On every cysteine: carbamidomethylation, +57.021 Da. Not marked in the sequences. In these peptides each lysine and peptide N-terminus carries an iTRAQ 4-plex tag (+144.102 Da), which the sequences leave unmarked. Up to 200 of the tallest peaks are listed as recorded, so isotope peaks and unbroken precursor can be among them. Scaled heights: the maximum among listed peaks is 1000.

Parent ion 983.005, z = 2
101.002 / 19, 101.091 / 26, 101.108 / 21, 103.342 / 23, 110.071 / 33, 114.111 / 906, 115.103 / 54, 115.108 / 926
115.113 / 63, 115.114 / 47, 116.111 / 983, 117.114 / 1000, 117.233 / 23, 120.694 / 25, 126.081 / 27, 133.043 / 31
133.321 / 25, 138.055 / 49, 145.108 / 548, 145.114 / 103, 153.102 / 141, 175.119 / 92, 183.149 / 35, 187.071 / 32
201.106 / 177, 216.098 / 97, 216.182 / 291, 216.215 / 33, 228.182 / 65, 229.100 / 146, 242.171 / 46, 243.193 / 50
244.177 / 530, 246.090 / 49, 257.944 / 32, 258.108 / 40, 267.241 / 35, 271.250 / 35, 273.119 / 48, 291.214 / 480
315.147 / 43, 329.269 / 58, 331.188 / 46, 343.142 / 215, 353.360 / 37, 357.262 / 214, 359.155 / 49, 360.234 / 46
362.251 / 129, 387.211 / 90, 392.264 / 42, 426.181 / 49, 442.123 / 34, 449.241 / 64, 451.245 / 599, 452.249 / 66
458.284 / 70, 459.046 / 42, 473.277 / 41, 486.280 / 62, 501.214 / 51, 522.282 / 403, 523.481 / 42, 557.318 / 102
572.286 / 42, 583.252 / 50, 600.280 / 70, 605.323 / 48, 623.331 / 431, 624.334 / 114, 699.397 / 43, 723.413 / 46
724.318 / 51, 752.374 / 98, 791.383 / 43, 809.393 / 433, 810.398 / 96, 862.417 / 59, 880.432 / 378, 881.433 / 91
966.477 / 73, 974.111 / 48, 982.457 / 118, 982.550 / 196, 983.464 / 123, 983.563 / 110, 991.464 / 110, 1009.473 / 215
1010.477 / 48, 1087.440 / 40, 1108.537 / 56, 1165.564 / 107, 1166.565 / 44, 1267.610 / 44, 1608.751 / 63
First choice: VLPMNTGVEAGETACK
ID confidence: 99%
Modifications: only the fixed ones
Matched intensity: 79%
Backbone bonds with an ion: 13 of 15
From protein: Ornithine aminotransferase, mitochondrial (Oat, P29758)
Protein positions: 136-151
Taxon: Mus musculus
Order not fixed by the main ion series: P3-N5
Fragment annotation: 291.214 (y1 +K) | 451.245 (y2 +C) | 522.282 (y3 +A) | 623.331 (y4 +T) | 752.374 (y5 +E) | 809.393 (y6 +G) | 880.432 (y7 +A) | 1009.473 (y8 +E) | 1108.537 (y9 +V) | 1165.564 (y10 +G) | 1608.751 (y14) | 244.177 (b1 +V) | 357.262 (b2 +L) | 699.397 (b5 +PMN) | 605.323 (y4-H2O) | 791.383 (y6-H2O) | 862.417 (y7-H2O) | 991.464 (y8-H2O) | 216.182 (a1) | 329.269 (a2) | 187.071 (int(GE)) | 201.106 (int(PM-CO)) | 216.098 (int(NT)) | 229.100 (int(PM)) | 246.090 (int(MN)) | 258.108 (int(EAG)) | 273.119 (int(NTG)) | 343.142 (int(PMN)) | 359.155 (int(AGET)) | 501.214 (int(PMNTG)) | 600.280 (int(PMNTGV)) | 133.043 (immonium C(cam)) | 145.108 (intact tag) | 114.111 (tag reporter) | 115.103 (tag reporter) | 115.108 (tag reporter) | 115.113 (tag reporter) | 115.114 (tag reporter) | 116.111 (tag reporter) | 117.114 (tag reporter) | 452.249 (y2 13C) | 624.334 (y4 13C) | 810.398 (y6 13C) | 881.433 (y7 13C) | 1010.477 (y8 13C) | 1166.565 (y10 13C)

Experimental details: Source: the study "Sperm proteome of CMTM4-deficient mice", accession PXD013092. Organism: Mus musculus. Sample details: material: sperm; itraq mix: Cmtm4 knockout and wild type. Protease: trypsin. Note that the instrument was Q Exactive.